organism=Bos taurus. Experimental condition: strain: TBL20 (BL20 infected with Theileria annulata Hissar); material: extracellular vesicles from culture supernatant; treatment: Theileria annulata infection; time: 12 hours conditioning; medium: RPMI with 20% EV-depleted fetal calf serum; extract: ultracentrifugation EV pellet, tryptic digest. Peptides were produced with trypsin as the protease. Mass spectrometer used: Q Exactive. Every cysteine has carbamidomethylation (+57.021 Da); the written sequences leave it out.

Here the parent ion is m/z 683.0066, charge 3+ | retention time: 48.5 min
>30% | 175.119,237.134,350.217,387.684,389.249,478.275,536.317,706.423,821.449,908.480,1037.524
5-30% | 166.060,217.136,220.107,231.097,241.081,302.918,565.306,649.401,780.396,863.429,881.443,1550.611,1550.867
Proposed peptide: VHIQSSQTEESN[Deamidated]GLFTLR
How sure: confident, 99%
Modifications: deamidation on N12
Chemical formula: C87H139N25O32
Theoretical neutral mass: 2046.0018 Da
Precursor mass error: -1.9 ppm
Matched intensity: 81%
Source protein: Cell surface glycoprotein MUC18 (MCAM, E1BHQ9)
Location: 187-204
Order taken from the database: V1-H2, S6-Q7, T16-L17
Peak labels: y6 (706.42), y8 (908.48), y7 (821.45), y4 (536.32), b2 (237.13), y9 (1037.52), b3 (350.22), y1 (175.12), b4 (478.28), y3 (389.25), b5 (565.31), b8-H2O (863.43), b7 (780.40), b8 (881.44), y5 (649.40), internal TE (231.10)